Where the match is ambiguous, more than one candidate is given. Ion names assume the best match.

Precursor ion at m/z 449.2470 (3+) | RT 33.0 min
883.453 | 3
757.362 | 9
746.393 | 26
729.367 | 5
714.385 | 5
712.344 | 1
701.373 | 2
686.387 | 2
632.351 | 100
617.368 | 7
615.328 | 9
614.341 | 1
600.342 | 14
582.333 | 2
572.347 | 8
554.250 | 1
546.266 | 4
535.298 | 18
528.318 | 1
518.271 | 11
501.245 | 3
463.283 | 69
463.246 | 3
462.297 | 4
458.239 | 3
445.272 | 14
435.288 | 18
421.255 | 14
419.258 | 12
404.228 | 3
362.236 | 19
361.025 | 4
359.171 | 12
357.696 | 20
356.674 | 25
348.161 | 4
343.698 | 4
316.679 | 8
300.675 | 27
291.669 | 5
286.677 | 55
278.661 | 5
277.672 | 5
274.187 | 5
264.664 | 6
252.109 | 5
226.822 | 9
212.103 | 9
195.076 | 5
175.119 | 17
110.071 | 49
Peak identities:
- y(1) +R, 175.119
- y(2) +V, 274.187
- y(3) +F, 421.255
- y(4) +N, 535.298
- y(5) +P, 632.351
- y(5)(2+), 316.679
- y(6) +N, 746.393
- y(7) +H, 883.453
- b(1) +[TMTpro]-G, 362.236
- b(2) +T, 463.283
- b(3) +H, 600.342
- b(3)(2+), 300.675
- b(4) +N, 714.385
- b(4)(2+), 357.696
- b(6)(2+) +PN, 463.246
- y(3)-NH3, 404.228
- y(4)-NH3, 518.271
- y(5)-NH3, 615.328
- y(6)-NH3, 729.367
- b(2)-H2O, 445.272
- b(3)-H2O, 582.333
- b(3)-H2O(2+), 291.669
- a(2), 435.288
- a(3), 572.347
- a(4), 686.387
- NP internal, 212.103
- HN internal, 252.109
- PNF internal, 359.171
- PNFV internal, 458.239
- H immonium, 110.071
Match: [TMTpro]-GTHNPNFVR
Conf.: 99%
Modified residues: a TMTpro tag on the N-terminus; Formula: C53[13C]7H93N17[15N]2O16; Calculated mass: 1344.7223 Da

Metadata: enzyme=trypsin. Run on Orbitrap Fusion Lumos.